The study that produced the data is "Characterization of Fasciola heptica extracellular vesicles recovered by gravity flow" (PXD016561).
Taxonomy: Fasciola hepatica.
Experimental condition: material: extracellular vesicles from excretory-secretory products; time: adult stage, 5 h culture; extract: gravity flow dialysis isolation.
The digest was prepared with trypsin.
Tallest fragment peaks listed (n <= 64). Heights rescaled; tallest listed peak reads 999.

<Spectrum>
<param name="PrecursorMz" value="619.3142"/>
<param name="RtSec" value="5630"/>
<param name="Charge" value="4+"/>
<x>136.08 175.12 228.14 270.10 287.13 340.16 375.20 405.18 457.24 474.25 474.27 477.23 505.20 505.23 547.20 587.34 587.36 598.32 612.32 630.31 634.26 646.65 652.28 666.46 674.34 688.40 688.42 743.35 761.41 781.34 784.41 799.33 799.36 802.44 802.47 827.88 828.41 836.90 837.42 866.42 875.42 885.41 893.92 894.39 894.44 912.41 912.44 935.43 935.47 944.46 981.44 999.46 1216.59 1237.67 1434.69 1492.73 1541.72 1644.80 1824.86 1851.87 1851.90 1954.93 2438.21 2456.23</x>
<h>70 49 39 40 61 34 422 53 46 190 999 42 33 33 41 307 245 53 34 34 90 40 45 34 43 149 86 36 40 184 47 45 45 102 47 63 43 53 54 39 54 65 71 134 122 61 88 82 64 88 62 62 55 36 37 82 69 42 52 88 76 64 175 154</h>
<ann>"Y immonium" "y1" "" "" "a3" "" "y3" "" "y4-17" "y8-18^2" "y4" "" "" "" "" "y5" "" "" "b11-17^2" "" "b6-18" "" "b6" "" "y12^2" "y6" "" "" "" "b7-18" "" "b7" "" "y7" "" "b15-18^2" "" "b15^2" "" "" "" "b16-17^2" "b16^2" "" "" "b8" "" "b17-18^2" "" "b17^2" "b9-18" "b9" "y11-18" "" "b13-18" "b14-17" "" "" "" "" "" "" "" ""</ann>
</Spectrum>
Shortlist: {"EANAHEFISKLPDGYNTLVAER": "99%"}
Calculated mass: 2473.2238 Da
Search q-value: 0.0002
Protein match: Multidrug resistance protein 2 (D915_007347, A0A4E0RJS6)
Location: 471-492
Measured neutral mass: 2473.228 Da
Order taken from the database: E1-E6, L11-Y15, A20-E21